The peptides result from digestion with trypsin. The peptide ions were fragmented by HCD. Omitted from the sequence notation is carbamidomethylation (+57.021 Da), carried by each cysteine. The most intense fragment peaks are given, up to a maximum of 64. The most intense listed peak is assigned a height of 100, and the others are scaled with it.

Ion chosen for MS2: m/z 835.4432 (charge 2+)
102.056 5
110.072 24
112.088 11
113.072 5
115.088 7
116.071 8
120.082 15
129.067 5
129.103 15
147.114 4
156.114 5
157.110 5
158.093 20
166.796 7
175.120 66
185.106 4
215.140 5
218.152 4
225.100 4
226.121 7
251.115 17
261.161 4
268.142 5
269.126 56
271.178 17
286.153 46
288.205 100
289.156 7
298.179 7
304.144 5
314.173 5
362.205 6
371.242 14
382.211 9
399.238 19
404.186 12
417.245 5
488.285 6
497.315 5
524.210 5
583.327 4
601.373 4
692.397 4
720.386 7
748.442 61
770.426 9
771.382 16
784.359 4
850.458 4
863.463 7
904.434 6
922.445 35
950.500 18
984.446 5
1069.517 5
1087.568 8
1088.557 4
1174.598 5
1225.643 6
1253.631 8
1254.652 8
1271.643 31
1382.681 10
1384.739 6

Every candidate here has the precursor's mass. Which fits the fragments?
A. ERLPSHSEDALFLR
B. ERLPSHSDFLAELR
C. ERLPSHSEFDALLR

Answer: B
Matched b and y ions per candidate: 13 for A, 20 for B and 13 for C.

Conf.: very strong
Labelled peaks: 102.056 [a1], 110.072 [Imm-H], 112.088 [Imm-R-NH3], 120.082 [Imm-F], 157.110 [y1-H2O], 158.093 [y1-NH3], 175.120 [y1], 225.100 [int SH], 261.161 [int FL], 268.142 [b2-H2O], 269.126 [b2-NH3], 271.178 [y2-NH3], 286.153 [b2], 288.205 [y2], 298.179 [int LPS], 314.173 [int LAE], 371.242 [a3], 382.211 [b3-NH3], 399.238 [b3], 417.245 [y3], 488.285 [y4], 524.210 [int PSHSD], 583.327 [b5], 601.373 [y5], 720.386 [b6], 748.442 [y6], 863.463 [y7], 904.434 [b8-H2O], 922.445 [b8], 950.500 [y8], 1069.517 [b9], 1087.568 [y9], 1174.598 [y10], 1225.643 [a11], 1253.631 [b11], 1271.643 [y11], 1382.681 [b12], 1384.739 [y12]